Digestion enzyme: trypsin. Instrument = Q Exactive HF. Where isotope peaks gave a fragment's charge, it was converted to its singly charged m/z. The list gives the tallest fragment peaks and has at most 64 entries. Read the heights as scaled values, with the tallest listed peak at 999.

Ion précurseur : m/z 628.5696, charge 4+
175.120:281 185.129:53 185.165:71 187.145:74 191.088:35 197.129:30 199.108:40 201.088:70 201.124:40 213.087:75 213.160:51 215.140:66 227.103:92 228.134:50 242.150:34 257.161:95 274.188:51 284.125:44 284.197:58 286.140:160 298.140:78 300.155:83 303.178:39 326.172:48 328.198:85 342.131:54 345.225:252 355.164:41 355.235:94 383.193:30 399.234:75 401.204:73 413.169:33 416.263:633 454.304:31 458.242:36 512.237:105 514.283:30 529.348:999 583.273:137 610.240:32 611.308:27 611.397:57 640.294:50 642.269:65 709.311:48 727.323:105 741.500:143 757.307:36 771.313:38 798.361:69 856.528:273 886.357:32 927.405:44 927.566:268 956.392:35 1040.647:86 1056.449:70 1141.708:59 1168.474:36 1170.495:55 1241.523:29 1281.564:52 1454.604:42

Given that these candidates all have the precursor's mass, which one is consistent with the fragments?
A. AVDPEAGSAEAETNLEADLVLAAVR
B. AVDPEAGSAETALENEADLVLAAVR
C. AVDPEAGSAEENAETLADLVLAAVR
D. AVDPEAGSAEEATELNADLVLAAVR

Best fit: C

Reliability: high, 99%
Fragment ions: 529.35 [y5+]; 416.26 [y4+]; 175.12 [y1+]; 856.53 [y8+]; 927.57 [y9+]; 345.23 [y3+]; 286.14 [b3+]; 741.50 [y7+]; 583.27 [b6+]; 727.32 [b8+]; 512.24 [b5+]; 257.16 [y2-NH3+]; 355.24 [int. VLAA]; 227.10 [int. PE]; 1040.65 [y10+]; 328.20 [y3-NH3+]; 300.16 [int. LAD]; 298.14 [int. PEA]; 399.23 [y4-NH3+]; 213.09 [int. DP]; 187.15 [int. TL-CO]; 401.20 [int. TLAD]; 185.17 [int. LV-CO]; 1056.45 [b11+]; 201.09 [int. EA]; 798.36 [b9+]; 215.14 [int. TL]; 284.20 [int. VLA]; 1170.50 [b12+]; 342.13 [int. DPE]; 185.13 [int. LA]; 274.19 [y2+]; 213.16 [int. LV]; 640.29 [b7+]; 709.31 [b8-H2O+]; 927.41 [b10+]; 1454.60 [b15-NH3+]; 355.16 [int. PEAG]; 199.11 [int. PE-CO]; 242.15 [int. AAV]; 413.17 [int. DPEA]; 383.19 [b4+]; 197.13 [int. TL-H2O]; 1241.52 [b13+]